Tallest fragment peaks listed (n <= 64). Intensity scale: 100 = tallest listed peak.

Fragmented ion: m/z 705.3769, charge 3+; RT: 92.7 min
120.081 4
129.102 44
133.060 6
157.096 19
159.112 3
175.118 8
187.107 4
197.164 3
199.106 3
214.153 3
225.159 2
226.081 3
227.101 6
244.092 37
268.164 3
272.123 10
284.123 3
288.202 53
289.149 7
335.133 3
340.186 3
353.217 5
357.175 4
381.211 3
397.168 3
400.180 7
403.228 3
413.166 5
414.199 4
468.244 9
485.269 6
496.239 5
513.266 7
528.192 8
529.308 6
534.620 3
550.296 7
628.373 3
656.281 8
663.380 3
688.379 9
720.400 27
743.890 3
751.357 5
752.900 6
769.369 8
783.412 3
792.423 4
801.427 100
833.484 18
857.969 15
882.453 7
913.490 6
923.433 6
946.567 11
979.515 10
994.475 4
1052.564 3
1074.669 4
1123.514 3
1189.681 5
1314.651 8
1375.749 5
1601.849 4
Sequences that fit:
1) GVDQLPEGEDKLLGIFDLR [99%]
Mods: none
Calculated mass: 2113.1055 Da
Bonds covered: 16 of 18
Order taken from the database: G1-V2, G8-E9
Labelled peaks: 801.427: y14²⁺, 288.202: y2, 129.102: a2, 244.092: int DQ, 720.400: y6, 157.096: b2, 833.484: y7, 857.969: y15²⁺, 946.567: y8, 272.123: b3, 979.515: y17²⁺, 688.379: y12²⁺, 468.244: int QLPE, 528.192: int PEGED, 175.118: y1, 656.281: int PEGEDK, 400.180: b4, 550.296: y4, 513.266: b5, 227.101: int PE, 485.269: a5, 913.490: y16-NH3²⁺, 752.900: y13²⁺, 1375.749: y12, 496.239: b5-NH3, 413.166: int PEGE, 1189.681: y10, 120.081: immonium F, 357.175: int DQL, 1601.849: y14, 1074.669: y9, 792.423: y14-H2O²⁺, 199.106: int PE-CO, 663.380: y5, 403.228: y3, 340.186: int LPE, 743.890: y13-H2O²⁺, 284.123: int PEG

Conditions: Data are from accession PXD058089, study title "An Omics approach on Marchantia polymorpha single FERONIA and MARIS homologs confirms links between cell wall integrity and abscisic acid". Species of origin: Marchantia polymorpha. Proteolysis was carried out with trypsin. Instrument: Q Exactive Plus, HCD.